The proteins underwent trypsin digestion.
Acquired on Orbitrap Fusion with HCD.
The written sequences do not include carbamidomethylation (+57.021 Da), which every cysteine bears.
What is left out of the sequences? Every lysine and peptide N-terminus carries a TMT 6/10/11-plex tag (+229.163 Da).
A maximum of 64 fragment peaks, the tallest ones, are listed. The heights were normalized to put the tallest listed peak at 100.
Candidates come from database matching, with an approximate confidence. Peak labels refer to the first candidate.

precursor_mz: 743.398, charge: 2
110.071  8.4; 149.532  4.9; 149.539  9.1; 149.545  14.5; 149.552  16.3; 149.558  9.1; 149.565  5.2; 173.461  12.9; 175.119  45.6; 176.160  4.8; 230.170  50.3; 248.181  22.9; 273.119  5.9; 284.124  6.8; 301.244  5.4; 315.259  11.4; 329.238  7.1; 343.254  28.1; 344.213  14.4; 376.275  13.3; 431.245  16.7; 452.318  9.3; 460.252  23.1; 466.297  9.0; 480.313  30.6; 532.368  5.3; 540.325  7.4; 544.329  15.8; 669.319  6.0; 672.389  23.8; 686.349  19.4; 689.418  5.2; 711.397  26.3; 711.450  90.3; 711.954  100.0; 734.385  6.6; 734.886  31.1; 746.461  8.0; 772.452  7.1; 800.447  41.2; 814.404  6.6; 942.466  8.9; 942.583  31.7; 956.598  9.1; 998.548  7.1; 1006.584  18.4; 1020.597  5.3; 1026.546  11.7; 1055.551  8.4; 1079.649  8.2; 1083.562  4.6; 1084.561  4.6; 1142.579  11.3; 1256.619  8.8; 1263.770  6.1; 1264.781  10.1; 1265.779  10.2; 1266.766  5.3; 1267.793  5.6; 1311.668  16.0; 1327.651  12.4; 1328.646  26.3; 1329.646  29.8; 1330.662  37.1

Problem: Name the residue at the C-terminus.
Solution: Residue: arginine (R).

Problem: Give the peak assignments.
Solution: 175.119 (y1); 460.252 (y4); 686.349 (y6); 814.404 (y7); 942.466 (y8); 1055.551 (y9); 1142.579 (y10); 344.213 (b1); 431.245 (b2); 544.329 (b3); 672.389 (b4); 800.447 (b5); 1026.546 (b7); 1083.562 (b8); 1311.668 (b10); 273.119 (y2-NH3); 669.319 (y6-NH3); 772.452 (a5); 998.548 (a7); 734.385 (precursor-H2O²⁺); 734.886 (precursor-NH3²⁺); 284.124 (int PEG); 230.170 (intact tag); 1084.561 (b8+i)

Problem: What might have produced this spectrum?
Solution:
1) NSLQQPEGIDR (firm)

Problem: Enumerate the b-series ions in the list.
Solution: b1, b2, b3, b4, b5, b7, b8 and b10.

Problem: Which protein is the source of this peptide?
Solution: Dual specificity calcium/calmodulin-dependent 3',5'-cyclic nucleotide phosphodiesterase 1A (PDE1A, P54750), residues 344 to 354.